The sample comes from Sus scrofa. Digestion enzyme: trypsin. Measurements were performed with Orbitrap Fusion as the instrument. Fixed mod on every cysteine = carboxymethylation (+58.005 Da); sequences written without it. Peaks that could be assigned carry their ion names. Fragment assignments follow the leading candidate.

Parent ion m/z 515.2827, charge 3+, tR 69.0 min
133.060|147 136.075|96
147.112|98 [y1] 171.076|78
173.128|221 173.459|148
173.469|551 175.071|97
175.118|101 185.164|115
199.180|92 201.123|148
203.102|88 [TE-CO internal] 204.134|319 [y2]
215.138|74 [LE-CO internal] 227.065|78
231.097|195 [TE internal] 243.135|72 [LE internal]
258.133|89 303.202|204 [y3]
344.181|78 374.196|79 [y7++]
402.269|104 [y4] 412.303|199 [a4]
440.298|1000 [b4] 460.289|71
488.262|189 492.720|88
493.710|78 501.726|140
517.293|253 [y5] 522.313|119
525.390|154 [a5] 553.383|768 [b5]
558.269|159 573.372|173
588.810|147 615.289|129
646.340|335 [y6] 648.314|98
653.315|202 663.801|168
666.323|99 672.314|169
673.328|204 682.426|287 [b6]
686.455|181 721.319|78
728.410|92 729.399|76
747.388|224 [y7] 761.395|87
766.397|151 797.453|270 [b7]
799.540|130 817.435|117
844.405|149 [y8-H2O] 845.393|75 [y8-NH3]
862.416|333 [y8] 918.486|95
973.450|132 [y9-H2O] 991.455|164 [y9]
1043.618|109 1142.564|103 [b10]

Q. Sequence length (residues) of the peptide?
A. 14 residues.

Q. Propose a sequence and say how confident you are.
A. RLGILEDTEDVVGK - confident, 99%

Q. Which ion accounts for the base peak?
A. The ion b4 gives the peak at m/z 440.298; it corresponds to the first 4 residues (RLGI), charge 1+.

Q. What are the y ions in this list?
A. y1, y2, y3, y4, y5, y6, y7, y8 and y9.

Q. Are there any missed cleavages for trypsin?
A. No cut occurred after R1, so the count is 1.